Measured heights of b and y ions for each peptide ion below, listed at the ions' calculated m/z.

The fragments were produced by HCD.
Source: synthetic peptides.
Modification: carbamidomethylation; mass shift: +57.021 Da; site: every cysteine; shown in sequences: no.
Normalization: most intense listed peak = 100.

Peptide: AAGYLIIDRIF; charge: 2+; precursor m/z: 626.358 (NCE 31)
[143.08,17] "b2"
[166.09,5] "y1"
[200.10,22] "b3"
[279.17,3] "y2"
[363.17,25] "b4"
[388.74,1] "y6^2"
[435.27,16] "y3"
[445.28,1] "y7^2"
[476.25,21] "b5"
[487.28,2] "b9^2"
[550.30,24] "y4"
[589.33,7] "b6"
[663.38,82] "y5"
[776.47,100] "y6"
[889.55,73] "y7"
[973.55,7] "b9"
[1052.61,5] "y8"
[1086.63,3] "b10"
[1109.64,20] "y9"
[1180.67,1] "y10"

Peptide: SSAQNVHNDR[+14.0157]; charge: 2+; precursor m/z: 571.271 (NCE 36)
[175.07,24] "b2"
[189.13,69] "y1"
[304.16,7] "y2"
[418.20,39] "y3"
[484.24,11] "y8^2"
[555.26,100] "y4"
[654.33,33] "y5"
[768.37,48] "y6"
[896.43,11] "y7"
[967.47,8] "y8"

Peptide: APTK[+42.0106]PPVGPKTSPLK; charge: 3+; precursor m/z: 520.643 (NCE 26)
[147.11,8] "y1"
[169.10,7] "b2"
[385.74,3] "y7^2"
[414.25,3] "y8^2"
[440.25,10] "b4"
[512.31,4] "y10^2"
[545.33,1] "y5"
[560.84,100] "y11^2"
[602.34,4] "b12^2"
[645.89,17] "y12^2"
[696.42,32] "y13^2"
[707.41,7] "b14^2"
[733.42,3] "b7"
[744.94,8] "y14^2"
[790.45,1] "b8"
[827.50,4] "y8"
[1023.62,1] "y10"
[1120.67,10] "y11"